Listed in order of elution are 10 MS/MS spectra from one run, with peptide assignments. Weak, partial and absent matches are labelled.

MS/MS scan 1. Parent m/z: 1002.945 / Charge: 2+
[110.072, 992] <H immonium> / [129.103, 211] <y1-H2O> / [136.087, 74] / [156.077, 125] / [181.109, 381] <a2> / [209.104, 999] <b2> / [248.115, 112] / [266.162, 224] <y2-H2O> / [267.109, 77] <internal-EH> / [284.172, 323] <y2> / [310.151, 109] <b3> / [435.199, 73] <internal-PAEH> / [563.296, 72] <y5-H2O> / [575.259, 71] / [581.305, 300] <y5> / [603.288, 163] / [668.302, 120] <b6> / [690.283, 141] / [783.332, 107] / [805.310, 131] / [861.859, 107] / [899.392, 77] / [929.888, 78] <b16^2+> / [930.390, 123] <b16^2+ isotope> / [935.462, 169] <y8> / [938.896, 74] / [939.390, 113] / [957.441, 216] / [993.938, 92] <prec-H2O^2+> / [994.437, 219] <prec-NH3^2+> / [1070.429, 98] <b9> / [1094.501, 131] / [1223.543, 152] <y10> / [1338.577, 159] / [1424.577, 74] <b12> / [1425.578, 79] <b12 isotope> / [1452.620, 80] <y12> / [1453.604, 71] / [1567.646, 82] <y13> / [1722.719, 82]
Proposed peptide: HATKDDNEHPQEPAEHK and a sodium ion in place of a proton (+21.982 Da), position not fixed by the fragments (0.90)

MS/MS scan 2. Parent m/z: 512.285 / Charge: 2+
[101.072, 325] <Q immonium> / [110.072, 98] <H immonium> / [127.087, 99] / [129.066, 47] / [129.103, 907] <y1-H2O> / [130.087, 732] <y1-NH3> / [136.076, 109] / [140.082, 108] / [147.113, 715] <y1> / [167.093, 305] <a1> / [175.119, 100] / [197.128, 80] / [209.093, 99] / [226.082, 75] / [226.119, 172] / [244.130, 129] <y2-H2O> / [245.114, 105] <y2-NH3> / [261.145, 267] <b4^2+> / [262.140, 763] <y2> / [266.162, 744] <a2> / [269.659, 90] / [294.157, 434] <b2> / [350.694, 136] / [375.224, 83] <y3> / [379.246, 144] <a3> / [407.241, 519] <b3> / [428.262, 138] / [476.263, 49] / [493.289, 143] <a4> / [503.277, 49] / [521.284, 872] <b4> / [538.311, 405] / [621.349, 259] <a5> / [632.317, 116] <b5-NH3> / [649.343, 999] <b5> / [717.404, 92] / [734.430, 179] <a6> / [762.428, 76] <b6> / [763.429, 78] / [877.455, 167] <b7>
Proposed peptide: [Carbamidomethyl]-HVLNQIDK (0.50); alternatively H[Carbamidomethyl]VLNQIDK (0.25); alternatively another sequence or form (0.25)

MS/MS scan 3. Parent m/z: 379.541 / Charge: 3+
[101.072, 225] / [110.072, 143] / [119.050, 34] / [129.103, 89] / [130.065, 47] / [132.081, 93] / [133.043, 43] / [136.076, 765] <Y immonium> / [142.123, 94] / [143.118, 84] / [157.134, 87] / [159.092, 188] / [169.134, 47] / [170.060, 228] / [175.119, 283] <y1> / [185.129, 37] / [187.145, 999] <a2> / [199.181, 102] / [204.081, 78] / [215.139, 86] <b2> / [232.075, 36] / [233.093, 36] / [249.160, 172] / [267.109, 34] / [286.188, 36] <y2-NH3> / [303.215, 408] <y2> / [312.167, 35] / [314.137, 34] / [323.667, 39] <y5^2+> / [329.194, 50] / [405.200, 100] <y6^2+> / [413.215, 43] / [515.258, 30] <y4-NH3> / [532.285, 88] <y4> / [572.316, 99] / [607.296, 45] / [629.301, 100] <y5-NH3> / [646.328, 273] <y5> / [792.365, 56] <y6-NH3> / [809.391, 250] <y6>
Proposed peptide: TLIYNNN[Deamidated]KR (0.95)

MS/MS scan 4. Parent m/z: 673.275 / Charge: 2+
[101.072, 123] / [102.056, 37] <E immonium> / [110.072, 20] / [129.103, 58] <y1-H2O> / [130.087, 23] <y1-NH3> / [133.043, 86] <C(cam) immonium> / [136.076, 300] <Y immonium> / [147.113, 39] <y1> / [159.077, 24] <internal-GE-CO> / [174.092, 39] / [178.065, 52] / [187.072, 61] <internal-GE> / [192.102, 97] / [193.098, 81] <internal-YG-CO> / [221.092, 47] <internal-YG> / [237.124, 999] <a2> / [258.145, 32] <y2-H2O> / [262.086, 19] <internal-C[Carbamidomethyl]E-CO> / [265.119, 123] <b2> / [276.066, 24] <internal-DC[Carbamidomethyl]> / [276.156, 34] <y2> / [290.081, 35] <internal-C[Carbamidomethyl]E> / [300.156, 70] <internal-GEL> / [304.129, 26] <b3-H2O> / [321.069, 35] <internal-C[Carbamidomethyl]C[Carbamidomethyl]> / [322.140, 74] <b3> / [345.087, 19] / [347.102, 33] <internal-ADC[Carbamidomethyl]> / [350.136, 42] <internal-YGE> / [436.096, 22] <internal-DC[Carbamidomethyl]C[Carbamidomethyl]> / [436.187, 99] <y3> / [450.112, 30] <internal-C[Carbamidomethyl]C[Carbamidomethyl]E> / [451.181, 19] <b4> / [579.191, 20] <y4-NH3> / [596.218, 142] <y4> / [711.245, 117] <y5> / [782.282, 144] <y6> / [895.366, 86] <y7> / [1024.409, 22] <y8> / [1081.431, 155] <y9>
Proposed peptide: TYGELADC[Carbamidomethyl]C[Carbamidomethyl]EK (0.99)

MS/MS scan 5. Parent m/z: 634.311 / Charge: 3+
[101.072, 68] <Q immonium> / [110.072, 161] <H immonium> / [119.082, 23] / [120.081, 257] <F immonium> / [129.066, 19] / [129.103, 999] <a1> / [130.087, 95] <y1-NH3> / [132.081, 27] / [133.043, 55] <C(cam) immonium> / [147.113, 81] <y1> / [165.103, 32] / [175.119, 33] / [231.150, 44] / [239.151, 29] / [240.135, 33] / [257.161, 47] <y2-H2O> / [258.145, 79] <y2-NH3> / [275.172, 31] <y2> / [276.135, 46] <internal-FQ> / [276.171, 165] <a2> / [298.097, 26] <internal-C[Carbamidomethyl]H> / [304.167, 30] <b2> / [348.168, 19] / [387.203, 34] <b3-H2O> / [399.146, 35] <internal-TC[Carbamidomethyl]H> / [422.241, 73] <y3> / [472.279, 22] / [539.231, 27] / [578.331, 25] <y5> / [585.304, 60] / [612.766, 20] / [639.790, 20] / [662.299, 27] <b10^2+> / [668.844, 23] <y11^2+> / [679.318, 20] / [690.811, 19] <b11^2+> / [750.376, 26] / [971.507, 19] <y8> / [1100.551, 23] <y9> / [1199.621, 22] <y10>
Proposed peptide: [Carbamidomethyl]-VFTC[Carbamidomethyl]HVEHQQGVFQK (0.70); alternatively another sequence or form (0.30)

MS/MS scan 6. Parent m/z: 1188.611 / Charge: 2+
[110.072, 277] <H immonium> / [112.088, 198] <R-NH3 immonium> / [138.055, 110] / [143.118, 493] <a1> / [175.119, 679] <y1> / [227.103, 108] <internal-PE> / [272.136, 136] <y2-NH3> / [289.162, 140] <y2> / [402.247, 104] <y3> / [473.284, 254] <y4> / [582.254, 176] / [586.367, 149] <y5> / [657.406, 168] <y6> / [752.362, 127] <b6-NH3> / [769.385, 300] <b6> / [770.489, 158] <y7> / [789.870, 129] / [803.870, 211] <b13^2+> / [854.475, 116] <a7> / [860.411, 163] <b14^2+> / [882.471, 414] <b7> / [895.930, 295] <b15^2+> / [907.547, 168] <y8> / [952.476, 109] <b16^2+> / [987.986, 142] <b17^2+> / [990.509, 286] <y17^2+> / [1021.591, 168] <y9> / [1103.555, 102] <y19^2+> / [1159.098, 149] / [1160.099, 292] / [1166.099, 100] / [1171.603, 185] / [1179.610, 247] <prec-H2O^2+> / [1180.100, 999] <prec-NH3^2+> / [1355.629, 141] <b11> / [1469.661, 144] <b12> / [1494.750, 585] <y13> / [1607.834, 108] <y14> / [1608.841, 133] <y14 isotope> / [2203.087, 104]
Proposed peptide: [Carbamidomethyl]-LPESERLPC[Carbamidomethyl]SENHLALALNR (0.70); alternatively another sequence or form (0.30)

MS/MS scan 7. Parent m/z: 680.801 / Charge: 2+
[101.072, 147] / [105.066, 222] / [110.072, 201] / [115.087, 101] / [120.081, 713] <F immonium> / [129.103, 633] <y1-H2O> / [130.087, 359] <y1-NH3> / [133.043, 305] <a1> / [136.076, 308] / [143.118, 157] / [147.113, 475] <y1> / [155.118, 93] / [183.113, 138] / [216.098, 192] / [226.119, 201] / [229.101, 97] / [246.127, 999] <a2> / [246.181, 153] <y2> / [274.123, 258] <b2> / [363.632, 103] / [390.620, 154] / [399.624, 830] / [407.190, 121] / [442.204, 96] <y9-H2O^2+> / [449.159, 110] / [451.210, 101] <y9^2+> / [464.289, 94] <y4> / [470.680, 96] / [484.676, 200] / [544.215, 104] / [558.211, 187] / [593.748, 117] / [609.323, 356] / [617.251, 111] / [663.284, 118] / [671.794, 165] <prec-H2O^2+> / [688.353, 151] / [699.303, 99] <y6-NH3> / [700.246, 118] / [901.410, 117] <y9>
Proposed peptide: C[Carbamidomethyl]LADGAGDVAFVK and a calcium ion in place of two protons (+37.947 Da), position not fixed by the fragments (0.40); alternatively another sequence or form (0.60)

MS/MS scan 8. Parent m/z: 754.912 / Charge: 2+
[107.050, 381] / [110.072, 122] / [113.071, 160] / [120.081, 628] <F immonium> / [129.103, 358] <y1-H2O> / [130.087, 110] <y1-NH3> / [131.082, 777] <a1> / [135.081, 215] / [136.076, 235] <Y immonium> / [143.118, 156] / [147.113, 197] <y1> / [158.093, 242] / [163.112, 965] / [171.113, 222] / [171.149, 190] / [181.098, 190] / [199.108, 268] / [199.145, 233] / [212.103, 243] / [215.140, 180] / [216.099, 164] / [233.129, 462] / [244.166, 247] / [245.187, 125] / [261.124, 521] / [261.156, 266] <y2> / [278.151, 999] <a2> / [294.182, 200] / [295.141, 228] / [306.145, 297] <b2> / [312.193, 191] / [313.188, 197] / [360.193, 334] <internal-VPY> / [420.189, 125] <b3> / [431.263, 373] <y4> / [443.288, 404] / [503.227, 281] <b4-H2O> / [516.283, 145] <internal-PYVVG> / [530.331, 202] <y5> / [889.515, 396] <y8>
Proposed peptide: [Carbamidomethyl]-TFNTVPYVVGLNK (0.70); alternatively another sequence or form (0.30)

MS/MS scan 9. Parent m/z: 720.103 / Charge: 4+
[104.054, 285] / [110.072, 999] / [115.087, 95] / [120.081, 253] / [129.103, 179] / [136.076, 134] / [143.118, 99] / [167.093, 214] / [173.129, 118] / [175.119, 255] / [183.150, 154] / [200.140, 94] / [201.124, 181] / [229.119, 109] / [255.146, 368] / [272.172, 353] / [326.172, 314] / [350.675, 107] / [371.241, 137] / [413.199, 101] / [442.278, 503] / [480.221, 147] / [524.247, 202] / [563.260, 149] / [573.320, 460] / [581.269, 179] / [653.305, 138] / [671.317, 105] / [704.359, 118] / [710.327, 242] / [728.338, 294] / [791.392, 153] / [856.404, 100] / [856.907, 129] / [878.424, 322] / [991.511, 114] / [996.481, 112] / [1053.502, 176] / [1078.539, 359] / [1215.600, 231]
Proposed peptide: unknown

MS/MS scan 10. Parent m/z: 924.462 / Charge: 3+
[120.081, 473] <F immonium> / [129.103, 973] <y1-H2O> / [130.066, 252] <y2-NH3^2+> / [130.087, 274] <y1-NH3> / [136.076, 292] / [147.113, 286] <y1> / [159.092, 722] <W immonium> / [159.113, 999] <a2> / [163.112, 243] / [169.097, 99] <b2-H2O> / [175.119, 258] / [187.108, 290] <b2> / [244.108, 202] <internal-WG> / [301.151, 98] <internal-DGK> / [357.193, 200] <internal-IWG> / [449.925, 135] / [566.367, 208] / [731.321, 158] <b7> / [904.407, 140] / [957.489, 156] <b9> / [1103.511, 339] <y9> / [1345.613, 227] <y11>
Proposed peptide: SVDGKEDLIWGLLNQAQEH[Carbamidomethyl]FGTEK (0.25); alternatively SVDGKEDLIWGLLNQAQEHFGTE[Carbamidomethyl]K (0.05); alternatively SVDGKEDLIWGLLNQAQE[Carbamidomethyl]HFGTEK (0.05); alternatively another sequence or form (0.65)

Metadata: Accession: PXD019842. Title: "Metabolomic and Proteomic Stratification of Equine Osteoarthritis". Biological source: Equus caballus. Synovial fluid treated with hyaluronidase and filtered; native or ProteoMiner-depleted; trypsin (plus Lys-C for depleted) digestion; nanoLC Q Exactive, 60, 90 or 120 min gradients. Recorded for this sample: material: synovial fluid; extract: native (no depletion). Peptides were generated by digestion with trypsin. Note that the instrument was Q Exactive.